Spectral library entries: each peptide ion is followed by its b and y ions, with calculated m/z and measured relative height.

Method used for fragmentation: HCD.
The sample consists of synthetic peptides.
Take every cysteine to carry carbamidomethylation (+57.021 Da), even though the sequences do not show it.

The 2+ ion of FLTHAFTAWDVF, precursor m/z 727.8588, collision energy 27
166.09,330 y1
261.16,40 b2
265.15,270 y2
380.18,20 y3
445.23,50 b8^2+
499.27,40 b4
538.27,100 b9^2+
566.26,20 y4
570.30,120 b5
595.79,509 b10^2+
645.32,70 b11^2+
717.37,190 b6
818.42,150 b7
889.46,500 b8
1075.54,160 b9
1190.56,999 b10
1194.56,10 y10
1289.63,100 b11

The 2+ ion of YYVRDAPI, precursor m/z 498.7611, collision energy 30
132.10,100 y1
229.15,999 y2
300.19,40 y3
327.13,90 b2
349.17,20 b5^2+
384.69,40 b6^2+
433.21,40 b7^2+
571.32,100 y5
582.30,30 b4
670.39,609 y6
697.33,110 b5
768.37,529 b6
833.45,310 y7

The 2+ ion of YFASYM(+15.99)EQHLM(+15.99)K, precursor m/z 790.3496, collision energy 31
147.11,110 y1
294.15,240 y2
311.14,999 b2
382.18,280 b3
407.23,140 y3
469.21,70 b4
474.72,50 y7^2+
544.29,210 y4
556.25,90 y8^2+
587.24,30 b9^2+
599.77,200 y9^2+
632.27,20 b5
635.28,300 y10^2+
643.78,10 b10^2+
672.35,90 y5
708.82,140 y11^2+
779.31,10 b6
801.39,160 y6
948.43,200 y7
1036.41,20 b8
1111.49,170 y8
1173.47,50 b9
1198.52,240 y9
1269.56,350 y10
1286.55,50 b10
1416.63,20 y11
1433.59,20 b11

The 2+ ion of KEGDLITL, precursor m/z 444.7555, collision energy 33
132.10,729 y1
233.15,999 y2
258.14,80 b2
315.17,50 b3
379.21,60 b7^2+
430.19,270 b4
543.28,759 b5
656.36,549 b6
757.41,150 b7

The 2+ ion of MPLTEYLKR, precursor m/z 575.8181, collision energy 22
175.12,130 y1
229.10,100 b2
303.21,20 y2
342.18,200 b3
416.30,30 y3
443.23,50 b4
461.77,180 y7^2+
510.30,999 y8^2+
572.27,60 b5
579.36,90 y4
708.40,100 y5
735.34,30 b6
809.45,250 y6
848.42,30 b7
922.54,200 y7
976.52,50 b8
1019.59,190 y8

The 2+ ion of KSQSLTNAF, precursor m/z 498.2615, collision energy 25
166.09,999 y1
237.12,210 y2
344.19,60 b3
351.17,40 y3
380.20,70 b7^2+
415.72,300 b8^2+
431.22,30 b4
452.21,40 y4
544.31,180 b5
645.36,150 b6
759.40,490 b7
830.44,829 b8